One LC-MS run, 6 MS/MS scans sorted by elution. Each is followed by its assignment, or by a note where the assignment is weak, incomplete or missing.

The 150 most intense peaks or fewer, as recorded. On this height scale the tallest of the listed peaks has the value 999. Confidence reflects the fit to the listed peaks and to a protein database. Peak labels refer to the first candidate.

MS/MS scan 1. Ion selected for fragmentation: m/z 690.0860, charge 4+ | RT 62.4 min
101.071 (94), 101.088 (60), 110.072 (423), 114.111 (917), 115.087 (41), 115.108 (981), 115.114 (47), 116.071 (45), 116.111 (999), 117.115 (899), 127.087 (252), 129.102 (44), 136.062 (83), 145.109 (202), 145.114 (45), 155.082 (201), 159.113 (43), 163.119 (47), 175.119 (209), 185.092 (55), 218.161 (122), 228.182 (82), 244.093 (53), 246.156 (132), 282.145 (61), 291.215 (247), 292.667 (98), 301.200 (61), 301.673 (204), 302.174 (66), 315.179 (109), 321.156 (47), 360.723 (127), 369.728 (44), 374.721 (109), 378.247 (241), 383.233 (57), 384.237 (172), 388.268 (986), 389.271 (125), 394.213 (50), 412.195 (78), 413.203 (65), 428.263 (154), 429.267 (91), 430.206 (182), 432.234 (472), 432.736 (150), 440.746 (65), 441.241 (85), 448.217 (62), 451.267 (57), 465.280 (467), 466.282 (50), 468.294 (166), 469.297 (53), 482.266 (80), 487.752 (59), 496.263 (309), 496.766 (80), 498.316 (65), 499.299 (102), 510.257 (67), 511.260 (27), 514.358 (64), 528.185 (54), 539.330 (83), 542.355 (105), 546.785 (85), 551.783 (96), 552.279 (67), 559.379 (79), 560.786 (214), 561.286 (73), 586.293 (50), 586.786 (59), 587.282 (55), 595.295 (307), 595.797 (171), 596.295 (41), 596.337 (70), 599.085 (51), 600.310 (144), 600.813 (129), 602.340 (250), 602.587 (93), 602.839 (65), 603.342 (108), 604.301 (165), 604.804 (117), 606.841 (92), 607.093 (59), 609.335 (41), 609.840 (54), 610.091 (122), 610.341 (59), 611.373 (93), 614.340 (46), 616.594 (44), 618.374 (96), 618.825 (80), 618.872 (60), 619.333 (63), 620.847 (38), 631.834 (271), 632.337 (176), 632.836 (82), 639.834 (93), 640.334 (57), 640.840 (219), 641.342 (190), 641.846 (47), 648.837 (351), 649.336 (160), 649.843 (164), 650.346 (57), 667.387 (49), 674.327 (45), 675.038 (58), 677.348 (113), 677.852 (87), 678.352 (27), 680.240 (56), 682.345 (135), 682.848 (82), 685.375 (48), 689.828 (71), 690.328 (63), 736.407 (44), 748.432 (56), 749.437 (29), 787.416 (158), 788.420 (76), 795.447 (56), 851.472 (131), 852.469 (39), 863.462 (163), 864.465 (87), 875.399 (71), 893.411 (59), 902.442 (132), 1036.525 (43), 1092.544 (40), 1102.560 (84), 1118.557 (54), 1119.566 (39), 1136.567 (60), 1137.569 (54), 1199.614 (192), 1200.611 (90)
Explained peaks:
291.215: y1 +K(+144.10)
378.247: y2 +S
465.280: y3 +S
602.340: y4 +H
301.673: y4++
787.416: y6 +GQ
394.213: y6++
902.442: y7 +D
1102.560: y9 +SL
551.783: y9++
1199.614: y10 +P
600.310: y10++
648.837: y11++ +P
677.348: y12++ +G
542.355: b3 +(+144.10)-RQL
292.667: y4-H2O++
639.834: y11-H2O++
611.373: b4-H3PO4
748.432: b5-H3PO4
374.721: b5-H3PO4++
863.462: b6-H3PO4
432.234: b6-H3PO4++
496.263: b7-H3PO4++
560.786: b8-H3PO4++
604.301: b9-H3PO4++
682.345: b11-H3PO4++
514.358: a3
127.087: int(GP-CO)
155.082: int(GP)
185.092: int(PS)
244.093: int(DQ)
282.145: int(PPS)
413.203: int(PSLD)
510.257: int(PPSLD)
101.071: imm. Q
110.072: imm. H
145.109: tag ion
114.111: reporter ion
115.108: reporter ion
115.114: reporter ion
116.111: reporter ion
117.115: reporter ion
302.174: y4++ isotope
432.736: b6-H3PO4++ isotope
466.282: y3 isotope
496.766: b7-H3PO4++ isotope
511.260: int(PPSLD) isotope
561.286: b8-H3PO4++ isotope
600.813: y10++ isotope
603.342: y4 isotope
604.804: b9-H3PO4++ isotope
640.334: y11-H2O++ isotope
649.336: y11++ isotope
649.843: y11++ 2nd isotope
650.346: y11++ 3rd isotope
677.852: y12++ isotope
678.352: y12++ 2nd isotope
682.848: b11-H3PO4++ isotope
749.437: b5-H3PO4 isotope
788.420: y6 isotope
864.465: b6-H3PO4 isotope
1200.611: y10 isotope
Proposed sequence: (+144.10)-RQLS(+79.97)HDQESVGPPSLDGQHSSK(+144.10)
Match confidence: almost certain
Precursor error: +1.0 ppm
Backbone bonds with an ion: 11 of 21
Organism: Mus musculus

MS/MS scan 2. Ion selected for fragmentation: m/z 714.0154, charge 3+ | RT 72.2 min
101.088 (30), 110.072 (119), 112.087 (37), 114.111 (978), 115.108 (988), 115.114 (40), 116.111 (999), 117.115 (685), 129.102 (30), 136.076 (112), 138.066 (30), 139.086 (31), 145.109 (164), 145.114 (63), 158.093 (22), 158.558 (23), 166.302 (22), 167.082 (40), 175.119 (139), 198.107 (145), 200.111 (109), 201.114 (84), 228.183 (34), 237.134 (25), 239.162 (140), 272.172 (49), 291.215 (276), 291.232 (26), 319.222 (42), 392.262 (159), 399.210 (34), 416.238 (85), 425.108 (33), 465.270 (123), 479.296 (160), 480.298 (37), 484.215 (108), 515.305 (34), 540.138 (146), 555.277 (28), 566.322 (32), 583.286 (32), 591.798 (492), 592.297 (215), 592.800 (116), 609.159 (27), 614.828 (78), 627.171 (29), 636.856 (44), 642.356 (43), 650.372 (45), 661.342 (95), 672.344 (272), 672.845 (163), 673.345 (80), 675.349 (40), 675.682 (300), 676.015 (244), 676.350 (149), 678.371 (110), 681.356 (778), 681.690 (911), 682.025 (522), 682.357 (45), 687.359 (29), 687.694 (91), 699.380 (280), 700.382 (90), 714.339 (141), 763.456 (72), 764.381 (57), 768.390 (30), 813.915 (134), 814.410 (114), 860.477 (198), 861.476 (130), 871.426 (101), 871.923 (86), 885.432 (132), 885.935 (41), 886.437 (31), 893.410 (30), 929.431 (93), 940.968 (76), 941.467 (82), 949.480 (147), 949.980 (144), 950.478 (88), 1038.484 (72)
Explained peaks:
291.215: y1 +K(+144.10)
392.262: y2 +T
479.296: y3 +S
642.356: y4 +Y
699.380: y5 +G
929.431: y7 +DD
591.798: y9++ +PR
416.238: b2 +(+144.10)-RD
515.305: b3 +V
678.371: b4 +Y
583.286: y9-NH3++
764.381: y12-H3PO4++
813.915: y13-H3PO4++
871.426: y14-H3PO4++
399.210: b2-NH3
200.111: b2-NH3++
661.342: b4-NH3
860.477: b6-H3PO4
1038.484: b7-NH3
614.828: b9-H3PO4++
672.344: b10-H3PO4++
650.372: a4
681.356: precursor-H3PO4+++
484.215: int(PRDD)
112.087: imm. R-NH3
136.076: imm. Y
145.109: tag ion
114.111: reporter ion
115.108: reporter ion
115.114: reporter ion
116.111: reporter ion
117.115: reporter ion
480.298: y3 isotope
592.297: y9++ isotope
592.800: y9++ 2nd isotope
672.845: b10-H3PO4++ isotope
673.345: b10-H3PO4++ 2nd isotope
681.690: precursor-H3PO4+++ isotope
682.025: precursor-H3PO4+++ 2nd isotope
682.357: precursor-H3PO4+++ 3rd isotope
700.382: y5 isotope
814.410: y13-H3PO4++ isotope
861.476: b6-H3PO4 isotope
871.923: y14-H3PO4++ isotope
Proposed sequence: (+144.10)-RDVYLS(+79.97)PRDDGYSTK(+144.10)
Match confidence: almost certain
Precursor error: +0.1 ppm
Backbone bonds with an ion: 10 of 14
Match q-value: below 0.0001

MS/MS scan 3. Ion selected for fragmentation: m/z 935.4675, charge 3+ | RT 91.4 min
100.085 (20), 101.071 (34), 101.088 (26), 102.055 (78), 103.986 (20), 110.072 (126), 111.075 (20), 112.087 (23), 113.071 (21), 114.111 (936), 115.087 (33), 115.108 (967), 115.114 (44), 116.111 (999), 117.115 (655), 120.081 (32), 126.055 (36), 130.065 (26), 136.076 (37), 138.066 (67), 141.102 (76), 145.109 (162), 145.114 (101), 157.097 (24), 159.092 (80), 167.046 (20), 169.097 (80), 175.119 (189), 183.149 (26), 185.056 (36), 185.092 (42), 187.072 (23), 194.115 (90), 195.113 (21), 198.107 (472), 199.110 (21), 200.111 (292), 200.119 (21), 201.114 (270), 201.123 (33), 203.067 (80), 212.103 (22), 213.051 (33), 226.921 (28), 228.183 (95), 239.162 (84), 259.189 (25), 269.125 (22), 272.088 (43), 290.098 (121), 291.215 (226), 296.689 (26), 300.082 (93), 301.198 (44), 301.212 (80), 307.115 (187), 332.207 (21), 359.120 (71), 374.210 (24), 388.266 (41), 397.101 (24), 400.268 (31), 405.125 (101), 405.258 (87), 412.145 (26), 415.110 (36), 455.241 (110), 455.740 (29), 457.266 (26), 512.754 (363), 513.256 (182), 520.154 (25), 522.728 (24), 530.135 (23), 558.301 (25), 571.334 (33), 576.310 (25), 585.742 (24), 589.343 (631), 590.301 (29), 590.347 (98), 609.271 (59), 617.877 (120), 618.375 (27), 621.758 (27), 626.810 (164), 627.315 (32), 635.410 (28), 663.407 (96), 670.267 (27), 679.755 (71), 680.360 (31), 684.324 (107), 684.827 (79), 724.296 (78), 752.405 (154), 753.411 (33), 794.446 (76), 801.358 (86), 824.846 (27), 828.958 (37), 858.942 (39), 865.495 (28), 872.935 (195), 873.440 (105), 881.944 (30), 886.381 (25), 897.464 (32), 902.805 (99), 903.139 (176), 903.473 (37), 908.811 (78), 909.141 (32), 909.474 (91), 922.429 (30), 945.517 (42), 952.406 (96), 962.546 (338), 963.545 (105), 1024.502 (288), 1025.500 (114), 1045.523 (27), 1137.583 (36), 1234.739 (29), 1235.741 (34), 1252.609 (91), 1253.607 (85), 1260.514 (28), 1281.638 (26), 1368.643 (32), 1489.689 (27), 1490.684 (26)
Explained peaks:
291.215: y1 +K(+144.10)
405.258: y2 +N
589.343: y4 +PS
752.405: y5 +Y
865.495: y6 +L
962.546: y7 +P
1234.739: y8 +K(+144.10)
617.877: y8++
1252.609: y21++
301.212: b1 +(+144.10)-R
670.267: b4 +SS(+79.97)D
679.755: b12++
571.334: y4-H2O
945.517: y7-NH3
457.266: b3-H3PO4
801.358: b7-H3PO4
522.728: b10-H3PO4++
1260.514: b12-H3PO4
872.935: b15-H3PO4++
902.805: precursor-H3PO4+++
359.120: int(GDGE)
374.210: int(PLY)
102.055: imm. E
112.087: imm. R-NH3
136.076: imm. Y
145.109: tag ion
114.111: reporter ion
115.108: reporter ion
115.114: reporter ion
116.111: reporter ion
117.115: reporter ion
590.347: y4 isotope
618.375: y8++ isotope
753.411: y5 isotope
873.440: b15-H3PO4++ isotope
903.139: precursor-H3PO4+++ isotope
903.473: precursor-H3PO4+++ 2nd isotope
963.545: y7 isotope
1235.741: y8 isotope
Proposed sequence: (+144.10)-RSS(+79.97)DGGDGEGSELVK(+144.10)PLYPSNK(+144.10)
Match confidence: about even
Other candidates: (+144.10)-RS(+79.97)SDGGDGEGSELVK(+144.10)PLYPSNK(+144.10) [about even]
The doubt is over which residue is modified.
Organism: Mus musculus

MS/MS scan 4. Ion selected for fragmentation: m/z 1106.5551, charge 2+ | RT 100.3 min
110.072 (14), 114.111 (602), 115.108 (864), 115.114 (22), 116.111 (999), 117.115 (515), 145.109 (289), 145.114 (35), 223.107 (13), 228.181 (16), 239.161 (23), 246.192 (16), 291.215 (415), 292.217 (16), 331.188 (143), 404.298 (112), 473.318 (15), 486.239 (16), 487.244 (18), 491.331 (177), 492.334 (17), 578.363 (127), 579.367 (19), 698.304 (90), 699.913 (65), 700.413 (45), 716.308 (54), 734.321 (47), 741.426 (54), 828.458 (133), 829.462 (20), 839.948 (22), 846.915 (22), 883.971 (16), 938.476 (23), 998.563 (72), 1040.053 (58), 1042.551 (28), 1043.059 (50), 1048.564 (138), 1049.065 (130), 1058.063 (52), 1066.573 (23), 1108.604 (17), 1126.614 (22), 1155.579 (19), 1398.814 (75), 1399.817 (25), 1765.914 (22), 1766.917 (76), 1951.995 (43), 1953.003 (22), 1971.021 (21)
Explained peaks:
291.215: y1 +K(+144.10)
404.298: y2 +L
491.331: y3 +S
578.363: y4 +S
741.426: y5 +Y
828.458: y6 +S
998.563: y8 +GL
1126.614: y9 +Q
1398.814: y10 +K(+144.10)
699.913: y10++
331.188: b1 +(+144.10)-W
473.318: y3-H2O
1108.604: y9-H2O
487.244: b3-H3PO4
716.308: b5-H3PO4
145.109: tag ion
114.111: reporter ion
115.108: reporter ion
115.114: reporter ion
116.111: reporter ion
117.115: reporter ion
292.217: y1 isotope
492.334: y3 isotope
579.367: y4 isotope
700.413: y10++ isotope
829.462: y6 isotope
1399.817: y10 isotope
Proposed sequence: (+144.10)-WSS(+79.97)NDK(+144.10)QGLSYSSLK(+144.10)
Match confidence: about even
Other candidates: (+144.10)-WS(+79.97)SNDK(+144.10)QGLSYSSLK(+144.10) [less likely]
The doubt is over which residue is modified.
Organism: Mus musculus

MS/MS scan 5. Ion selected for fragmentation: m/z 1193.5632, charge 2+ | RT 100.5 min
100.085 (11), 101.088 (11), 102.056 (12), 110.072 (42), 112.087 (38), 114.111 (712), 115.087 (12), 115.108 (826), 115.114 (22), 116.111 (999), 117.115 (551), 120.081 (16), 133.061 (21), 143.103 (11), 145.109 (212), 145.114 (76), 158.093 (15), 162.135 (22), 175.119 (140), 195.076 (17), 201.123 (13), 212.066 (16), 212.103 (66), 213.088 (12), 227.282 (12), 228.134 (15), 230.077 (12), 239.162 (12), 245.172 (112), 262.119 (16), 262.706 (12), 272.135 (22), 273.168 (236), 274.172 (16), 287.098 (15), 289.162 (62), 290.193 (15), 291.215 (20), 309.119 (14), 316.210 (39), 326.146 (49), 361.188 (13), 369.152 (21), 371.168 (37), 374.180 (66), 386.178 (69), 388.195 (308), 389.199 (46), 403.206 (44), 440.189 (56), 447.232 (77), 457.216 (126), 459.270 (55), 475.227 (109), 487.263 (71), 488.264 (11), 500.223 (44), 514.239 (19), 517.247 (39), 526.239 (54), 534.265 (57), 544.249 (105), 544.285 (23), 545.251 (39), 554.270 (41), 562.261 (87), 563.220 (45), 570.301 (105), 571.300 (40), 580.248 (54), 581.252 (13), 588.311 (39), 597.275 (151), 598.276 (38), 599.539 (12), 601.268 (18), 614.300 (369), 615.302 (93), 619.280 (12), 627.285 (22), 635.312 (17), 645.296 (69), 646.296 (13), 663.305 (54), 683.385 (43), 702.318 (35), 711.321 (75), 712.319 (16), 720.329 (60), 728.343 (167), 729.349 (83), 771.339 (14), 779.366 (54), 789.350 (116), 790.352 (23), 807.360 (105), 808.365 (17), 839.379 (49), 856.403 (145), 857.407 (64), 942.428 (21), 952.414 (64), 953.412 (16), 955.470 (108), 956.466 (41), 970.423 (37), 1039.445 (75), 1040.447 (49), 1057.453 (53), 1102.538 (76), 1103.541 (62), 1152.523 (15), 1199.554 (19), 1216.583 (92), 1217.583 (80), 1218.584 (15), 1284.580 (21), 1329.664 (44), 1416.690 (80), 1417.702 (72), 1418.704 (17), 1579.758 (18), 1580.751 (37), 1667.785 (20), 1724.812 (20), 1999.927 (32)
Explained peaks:
175.119: y1 +R
289.162: y2 +N
403.206: y3 +N
517.247: y4 +N
614.300: y5 +P
728.343: y6 +N
856.403: y7 +Q
955.470: y8 +V
1102.538: y9 +F
1216.583: y10 +N
1329.664: y11 +I
1416.690: y12 +S
1579.758: y13 +Y
273.168: b1 +(+144.10)-Q
388.195: b2 +D
475.227: b3 +S
562.261: b4 +S
663.305: b5 +T
720.329: b6 +G
807.360: b7 +S
970.423: b8 +Y
1057.453: b9 +S
1284.580: b11 +IN
158.093: y1-NH3
272.135: y2-NH3
386.178: y3-NH3
500.223: y4-NH3
597.275: y5-NH3
711.321: y6-NH3
839.379: y7-NH3
1199.554: y10-NH3
371.168: b2-NH3
457.216: b3-H2O
544.249: b4-H2O
645.296: b5-H2O
702.318: b6-H2O
789.350: b7-H2O
952.414: b8-H2O
1039.445: b9-H2O
1152.523: b10-H2O
245.172: a1
447.232: a3
534.265: a4
635.312: a5
779.366: a7
942.428: a8
201.123: int(SI)
212.103: int(NP)
228.134: int(IN)
262.119: int(NF)
326.146: int(NPN)
361.188: int(NFV)
440.189: int(NPNN)
112.087: imm. R-NH3
120.081: imm. F
145.109: tag ion
114.111: reporter ion
115.108: reporter ion
115.114: reporter ion
116.111: reporter ion
117.115: reporter ion
274.172: b1 isotope
389.199: b2 isotope
545.251: b4-H2O isotope
598.276: y5-NH3 isotope
615.302: y5 isotope
646.296: b5-H2O isotope
712.319: y6-NH3 isotope
729.349: y6 isotope
790.352: b7-H2O isotope
808.365: b7 isotope
857.407: y7 isotope
953.412: b8-H2O isotope
956.466: y8 isotope
1040.447: b9-H2O isotope
1103.541: y9 isotope
1217.583: y10 isotope
1218.584: y10 2nd isotope
1417.702: y12 isotope
1418.704: y12 2nd isotope
Proposed sequence: (+144.10)-QDSSTGSYSINFVQNPNNNR
Match confidence: almost certain
Precursor error: +2.2 ppm
Backbone bonds with an ion: 19 of 19
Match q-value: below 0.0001
Organism: Mus musculus

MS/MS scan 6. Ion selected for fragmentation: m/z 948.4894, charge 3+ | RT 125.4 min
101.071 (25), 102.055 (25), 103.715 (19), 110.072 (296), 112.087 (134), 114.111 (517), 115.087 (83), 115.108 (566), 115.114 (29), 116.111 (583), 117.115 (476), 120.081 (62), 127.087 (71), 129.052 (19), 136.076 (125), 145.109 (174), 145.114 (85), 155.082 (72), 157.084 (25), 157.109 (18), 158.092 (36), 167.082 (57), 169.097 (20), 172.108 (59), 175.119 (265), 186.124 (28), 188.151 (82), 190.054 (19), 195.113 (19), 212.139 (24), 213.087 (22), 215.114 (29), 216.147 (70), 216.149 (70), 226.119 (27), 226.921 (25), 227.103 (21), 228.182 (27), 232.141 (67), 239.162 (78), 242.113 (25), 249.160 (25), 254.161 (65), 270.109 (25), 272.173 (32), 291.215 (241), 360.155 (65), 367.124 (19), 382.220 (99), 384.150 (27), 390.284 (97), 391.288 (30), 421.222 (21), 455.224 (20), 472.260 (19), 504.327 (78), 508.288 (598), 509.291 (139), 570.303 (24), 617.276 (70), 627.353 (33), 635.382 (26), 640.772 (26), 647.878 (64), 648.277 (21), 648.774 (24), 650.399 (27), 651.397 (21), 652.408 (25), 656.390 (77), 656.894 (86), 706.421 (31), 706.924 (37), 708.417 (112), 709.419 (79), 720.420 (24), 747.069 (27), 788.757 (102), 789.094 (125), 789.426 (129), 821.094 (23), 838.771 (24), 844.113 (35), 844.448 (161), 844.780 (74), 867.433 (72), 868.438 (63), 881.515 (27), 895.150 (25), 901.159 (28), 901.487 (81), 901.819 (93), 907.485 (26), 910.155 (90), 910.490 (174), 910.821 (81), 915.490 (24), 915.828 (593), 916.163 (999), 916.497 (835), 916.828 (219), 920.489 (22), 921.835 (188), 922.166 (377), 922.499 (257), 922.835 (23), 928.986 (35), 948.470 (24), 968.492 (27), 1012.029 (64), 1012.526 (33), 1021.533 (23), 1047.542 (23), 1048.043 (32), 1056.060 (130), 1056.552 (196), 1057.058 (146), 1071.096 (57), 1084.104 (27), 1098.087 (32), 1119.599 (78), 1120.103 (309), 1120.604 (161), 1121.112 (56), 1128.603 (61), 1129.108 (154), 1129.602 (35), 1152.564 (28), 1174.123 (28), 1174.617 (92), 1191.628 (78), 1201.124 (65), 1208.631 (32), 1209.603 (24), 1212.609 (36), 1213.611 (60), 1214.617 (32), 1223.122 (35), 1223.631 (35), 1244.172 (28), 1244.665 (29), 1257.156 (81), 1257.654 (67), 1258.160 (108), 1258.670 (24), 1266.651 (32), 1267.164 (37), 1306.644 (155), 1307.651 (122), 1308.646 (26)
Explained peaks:
175.119: y1 +R
232.141: y2 +G
508.288: y4 +YL
867.433: y7 +PFD
968.492: y8 +T
1152.564: y10 +PS
1209.603: y11 +G
1306.644: y12 +P
1056.060: y20++
788.757: y22+++ +PR
216.147: b1 +(+144.10)-A
157.109: y1-H2O
158.092: y1-NH3
215.114: y2-NH3
1047.542: y20-NH3++
1174.123: y22-NH3++
382.220: b3-H3PO4
635.382: b5-H3PO4
656.390: b12-H3PO4++
720.420: b13-H3PO4++
1119.599: b21-H3PO4++
1201.124: b22-H3PO4++
188.151: a1
915.828: precursor-H3PO4+++
242.113: int(GPS)
360.155: int(PFD)
101.071: imm. Q
112.087: imm. R-NH3
120.081: imm. F
136.076: imm. Y
145.109: tag ion
114.111: reporter ion
115.108: reporter ion
115.114: reporter ion
116.111: reporter ion
117.115: reporter ion
509.291: y4 isotope
656.894: b12-H3PO4++ isotope
789.094: y22+++ isotope
789.426: y22+++ 2nd isotope
868.438: y7 isotope
916.163: precursor-H3PO4+++ isotope
916.497: precursor-H3PO4+++ 2nd isotope
916.828: precursor-H3PO4+++ 3rd isotope
1048.043: y20-NH3++ isotope
1056.552: y20++ isotope
1057.058: y20++ 2nd isotope
1307.651: y12 isotope
1308.646: y12 2nd isotope
Proposed sequence: (+144.10)-APS(+79.97)PRPGIGPVRQPGPSTPFDYLGR
Match confidence: almost certain
Precursor error: +2.2 ppm
Backbone bonds with an ion: 11 of 24
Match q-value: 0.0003
Organism: Mus musculus

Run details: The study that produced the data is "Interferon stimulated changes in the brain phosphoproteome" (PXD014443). Source species: Mus musculus. Sample conditions: material: primary astrocytes; extract: singly phosphorylated peptides; fraction: 2. The digesting enzyme was trypsin. The instrument was Q Exactive.